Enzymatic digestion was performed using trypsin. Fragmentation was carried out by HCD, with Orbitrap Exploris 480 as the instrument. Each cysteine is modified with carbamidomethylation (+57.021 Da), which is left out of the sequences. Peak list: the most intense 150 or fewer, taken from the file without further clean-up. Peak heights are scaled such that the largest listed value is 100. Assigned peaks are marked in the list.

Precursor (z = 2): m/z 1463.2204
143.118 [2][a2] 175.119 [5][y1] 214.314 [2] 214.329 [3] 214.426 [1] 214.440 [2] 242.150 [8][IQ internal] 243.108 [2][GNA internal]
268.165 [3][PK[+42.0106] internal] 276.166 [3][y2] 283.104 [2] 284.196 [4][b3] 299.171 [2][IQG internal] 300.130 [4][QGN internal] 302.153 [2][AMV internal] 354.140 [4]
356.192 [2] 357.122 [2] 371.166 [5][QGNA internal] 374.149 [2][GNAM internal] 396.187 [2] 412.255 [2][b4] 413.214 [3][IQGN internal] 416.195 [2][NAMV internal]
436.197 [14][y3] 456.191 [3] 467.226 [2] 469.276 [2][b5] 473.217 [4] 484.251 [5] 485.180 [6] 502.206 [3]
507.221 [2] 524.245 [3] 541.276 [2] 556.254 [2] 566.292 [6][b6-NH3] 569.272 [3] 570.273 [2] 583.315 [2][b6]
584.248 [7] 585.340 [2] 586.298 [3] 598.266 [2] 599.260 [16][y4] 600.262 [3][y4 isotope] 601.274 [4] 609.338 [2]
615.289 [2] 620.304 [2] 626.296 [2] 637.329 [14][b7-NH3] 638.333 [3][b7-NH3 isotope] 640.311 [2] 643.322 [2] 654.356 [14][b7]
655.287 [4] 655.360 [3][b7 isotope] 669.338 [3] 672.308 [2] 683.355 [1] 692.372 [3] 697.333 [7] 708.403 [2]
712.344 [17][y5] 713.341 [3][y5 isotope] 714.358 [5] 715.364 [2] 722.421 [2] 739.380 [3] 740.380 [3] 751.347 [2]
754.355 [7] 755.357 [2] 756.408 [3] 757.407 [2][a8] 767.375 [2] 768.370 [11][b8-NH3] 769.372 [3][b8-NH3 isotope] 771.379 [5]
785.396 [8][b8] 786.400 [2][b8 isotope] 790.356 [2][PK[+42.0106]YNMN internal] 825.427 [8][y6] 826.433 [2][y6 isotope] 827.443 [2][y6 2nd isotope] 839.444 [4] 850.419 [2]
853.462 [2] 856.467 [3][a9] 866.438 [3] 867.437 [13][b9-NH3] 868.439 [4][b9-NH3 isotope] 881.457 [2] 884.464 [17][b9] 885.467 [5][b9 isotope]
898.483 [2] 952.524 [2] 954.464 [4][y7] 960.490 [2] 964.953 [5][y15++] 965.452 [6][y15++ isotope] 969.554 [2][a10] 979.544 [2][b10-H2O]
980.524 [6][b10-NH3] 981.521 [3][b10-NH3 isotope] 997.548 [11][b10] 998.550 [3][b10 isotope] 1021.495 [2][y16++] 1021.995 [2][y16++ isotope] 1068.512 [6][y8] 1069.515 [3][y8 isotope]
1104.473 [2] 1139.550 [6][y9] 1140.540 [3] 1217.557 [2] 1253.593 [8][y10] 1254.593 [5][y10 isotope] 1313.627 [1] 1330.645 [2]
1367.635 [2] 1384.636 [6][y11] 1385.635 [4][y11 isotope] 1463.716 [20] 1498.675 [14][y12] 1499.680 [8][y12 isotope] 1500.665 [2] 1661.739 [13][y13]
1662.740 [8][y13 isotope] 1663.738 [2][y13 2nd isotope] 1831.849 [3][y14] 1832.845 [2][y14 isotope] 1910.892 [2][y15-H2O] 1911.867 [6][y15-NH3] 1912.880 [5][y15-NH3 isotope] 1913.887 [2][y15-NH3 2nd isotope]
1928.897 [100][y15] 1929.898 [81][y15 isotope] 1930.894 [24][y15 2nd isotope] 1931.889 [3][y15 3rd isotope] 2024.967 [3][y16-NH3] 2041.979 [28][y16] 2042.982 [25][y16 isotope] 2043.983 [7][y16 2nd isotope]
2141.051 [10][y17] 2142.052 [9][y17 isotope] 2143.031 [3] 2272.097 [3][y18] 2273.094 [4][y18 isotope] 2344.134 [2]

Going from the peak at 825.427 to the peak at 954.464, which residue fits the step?
The spacing comes out at 129.037. That corresponds to glutamate (E), residue mass 129.043.

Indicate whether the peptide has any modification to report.
Yep: acetylation on K12.

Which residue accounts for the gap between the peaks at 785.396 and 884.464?
The separation is 99.068, consistent with valine (V) at residue mass 99.068.

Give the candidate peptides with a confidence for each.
{"GIIQGNAMVLPK[+42.0106]YNMNANEILYCTR": "90%"}

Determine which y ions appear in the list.
y1, y2, y3, y4, y5, y6, y7, y8, y9, y10, y11, y12, y13, y14, y15, y16, y17 and y18.

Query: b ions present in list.
b3, b4, b5, b6, b7, b8, b9 and b10.